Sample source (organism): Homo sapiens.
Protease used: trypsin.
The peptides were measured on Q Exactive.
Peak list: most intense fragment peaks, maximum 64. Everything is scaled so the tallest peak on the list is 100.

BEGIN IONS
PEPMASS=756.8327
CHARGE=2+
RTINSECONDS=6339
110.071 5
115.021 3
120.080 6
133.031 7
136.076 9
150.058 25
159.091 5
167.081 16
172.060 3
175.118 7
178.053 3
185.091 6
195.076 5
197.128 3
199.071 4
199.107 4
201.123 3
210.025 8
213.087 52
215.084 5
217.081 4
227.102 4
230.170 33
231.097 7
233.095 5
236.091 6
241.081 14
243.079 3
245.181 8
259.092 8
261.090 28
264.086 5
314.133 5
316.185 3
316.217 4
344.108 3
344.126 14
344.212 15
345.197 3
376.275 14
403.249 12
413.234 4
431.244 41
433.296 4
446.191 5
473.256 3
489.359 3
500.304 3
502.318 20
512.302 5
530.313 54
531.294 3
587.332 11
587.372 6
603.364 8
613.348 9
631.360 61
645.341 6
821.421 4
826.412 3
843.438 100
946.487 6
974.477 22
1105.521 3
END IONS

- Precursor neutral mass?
  In daltons, 1511.651, from (m/z − 1.00728) × 2.

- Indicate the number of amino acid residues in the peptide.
  The peptide has 11 residues.

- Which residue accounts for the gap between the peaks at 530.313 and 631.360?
  The distance between the peaks is 101.047, which fits the residue mass of threonine (T), 101.048.

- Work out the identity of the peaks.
  y1 150.058
int PD-CO 185.091
int TP 199.107
int VT 201.123
int PD 213.087
cleaved tag 230.170
int EE-CO 231.097
int EE-H2O 241.081
int EE 259.092
y2-H2O 261.090
int TPD 314.133
a1 316.217
int PDM 344.126
b1 344.212
a2 403.249
b2-H2O 413.234
b2 431.244
a3 502.318
b3-H2O 512.302
b3 530.313
a4 603.364
b4-H2O 613.348
b4 631.360
b6-NH3 826.412
b6 843.438
a7 946.487
b7 974.477
b8 1105.521

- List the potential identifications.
  (tmt)-NSVTPDMMEEM (confidence 0.99)

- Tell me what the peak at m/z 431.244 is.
  Peak at m/z 431.244, assigned b2: the first 2 residues (NS), charge 1+.

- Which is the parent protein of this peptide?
  Large ribosomal subunit protein uL18 (RPL5, P46777), residues 229 to 239.

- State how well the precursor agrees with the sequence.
  The calculated value is m/z 756.8327, and the resulting error is 0.0 ppm.

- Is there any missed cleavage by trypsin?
  There are none.